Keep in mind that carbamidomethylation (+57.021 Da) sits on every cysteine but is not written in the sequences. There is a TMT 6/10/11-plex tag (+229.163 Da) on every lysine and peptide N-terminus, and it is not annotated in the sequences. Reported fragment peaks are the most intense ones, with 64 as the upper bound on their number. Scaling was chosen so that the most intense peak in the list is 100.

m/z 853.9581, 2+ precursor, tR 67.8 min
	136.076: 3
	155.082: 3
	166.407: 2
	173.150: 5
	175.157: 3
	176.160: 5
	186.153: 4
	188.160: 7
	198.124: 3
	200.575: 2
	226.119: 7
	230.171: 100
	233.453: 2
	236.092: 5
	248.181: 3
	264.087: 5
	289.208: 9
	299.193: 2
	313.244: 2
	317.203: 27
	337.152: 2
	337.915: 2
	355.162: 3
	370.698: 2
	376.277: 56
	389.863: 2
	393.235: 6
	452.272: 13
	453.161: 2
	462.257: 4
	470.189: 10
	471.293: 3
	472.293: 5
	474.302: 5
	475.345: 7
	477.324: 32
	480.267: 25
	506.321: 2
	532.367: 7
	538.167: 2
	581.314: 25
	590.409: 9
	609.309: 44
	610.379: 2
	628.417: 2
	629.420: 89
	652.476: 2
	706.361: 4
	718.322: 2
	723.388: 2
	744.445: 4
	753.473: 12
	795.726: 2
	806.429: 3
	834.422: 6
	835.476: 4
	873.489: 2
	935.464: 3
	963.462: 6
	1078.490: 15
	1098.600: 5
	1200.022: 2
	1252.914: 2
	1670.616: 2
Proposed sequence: SYEPQEDPGVK
Certainty: very high
PTMs: only the fixed ones
Monoisotopic mass: 1705.8929 Da
Matched intensity: 76%
Cleavages seen: 10 of 10
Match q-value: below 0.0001
Protein match: Transaldolase (Taldo1, Q93092)
Protein positions: 205-215
Measured neutral mass: 1705.902 Da
Order not shown by the fragments: none
Annotated peaks:
136.076,Imm-Y
155.082,internal PG
198.124,internal PQ-CO
226.119,internal PQ
230.171,intact tag
289.208,a1
317.203,b1
337.152,internal EPQ-H2O
355.162,internal EPQ
376.277,y1
452.272,a2
462.257,b2-H2O
470.189,internal PQED
475.345,y2
480.267,b2
532.367,y3
581.314,a3
609.309,b3
629.420,y4
706.361,b4
744.445,y5
806.429,a5
834.422,b5
873.489,y6
935.464,a6
963.462,b6
1078.490,b7
1098.600,y8

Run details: Organism of origin: Mus musculus. Sample conditions: material: spinal cord, Triton X-100 insoluble fraction; extract: 0.5% Triton X-100 insoluble fraction. Peptides were produced with trypsin as the protease. Spectra were acquired on Orbitrap Fusion Lumos.